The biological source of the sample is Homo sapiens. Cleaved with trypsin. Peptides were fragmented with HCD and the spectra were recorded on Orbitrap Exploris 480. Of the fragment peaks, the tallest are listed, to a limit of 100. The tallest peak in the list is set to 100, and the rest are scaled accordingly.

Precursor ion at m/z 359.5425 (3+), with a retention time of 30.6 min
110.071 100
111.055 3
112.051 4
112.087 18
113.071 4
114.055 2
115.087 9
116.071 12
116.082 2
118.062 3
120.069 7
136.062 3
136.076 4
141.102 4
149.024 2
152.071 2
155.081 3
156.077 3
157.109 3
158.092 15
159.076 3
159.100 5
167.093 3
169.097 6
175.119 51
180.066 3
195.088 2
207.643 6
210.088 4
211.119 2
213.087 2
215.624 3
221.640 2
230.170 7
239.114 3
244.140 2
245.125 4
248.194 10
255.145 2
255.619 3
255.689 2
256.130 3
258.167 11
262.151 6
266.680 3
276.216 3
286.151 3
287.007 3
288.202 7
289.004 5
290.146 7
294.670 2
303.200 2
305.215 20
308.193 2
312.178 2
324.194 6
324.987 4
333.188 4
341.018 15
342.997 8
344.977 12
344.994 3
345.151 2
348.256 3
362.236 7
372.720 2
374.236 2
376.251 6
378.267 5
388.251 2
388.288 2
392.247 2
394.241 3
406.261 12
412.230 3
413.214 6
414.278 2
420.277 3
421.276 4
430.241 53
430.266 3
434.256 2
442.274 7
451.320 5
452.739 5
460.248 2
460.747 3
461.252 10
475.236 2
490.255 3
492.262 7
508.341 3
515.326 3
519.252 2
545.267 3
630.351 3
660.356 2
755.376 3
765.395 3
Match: [+304.2071]-ARDPASR (99%)
Mods: a TMTpro tag on the N-terminus; Formula: C38[13C]7H78N14[15N]2O14; Monoisotopic mass: 1075.6059 Da; Error: -0.2 ppm; Share of listed intensity explained: 35%; Backbone bonds with an ion: 6 of 6; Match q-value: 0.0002; Observed mass: 1075.606 Da; Order taken from the database: none
Labelled peaks: 175.119: y1, 262.151: y2, 333.188: y3, 430.241: y4, 215.624: y4^2, 545.267: y5, 376.251: b1, 266.680: b2^2, 324.194: b3^2, 372.720: b4^2, 157.109: y1-H2O, 158.092: y1-NH3, 244.140: y2-H2O, 245.125: y2-NH3, 412.230: y4-H2O, 413.214: y4-NH3, 515.326: b2-NH3, 258.167: b2-NH3^2, 630.351: b3-NH3, 348.256: a1, 256.130: int(PAS), 112.087: imm R-NH3, 305.215: whole tag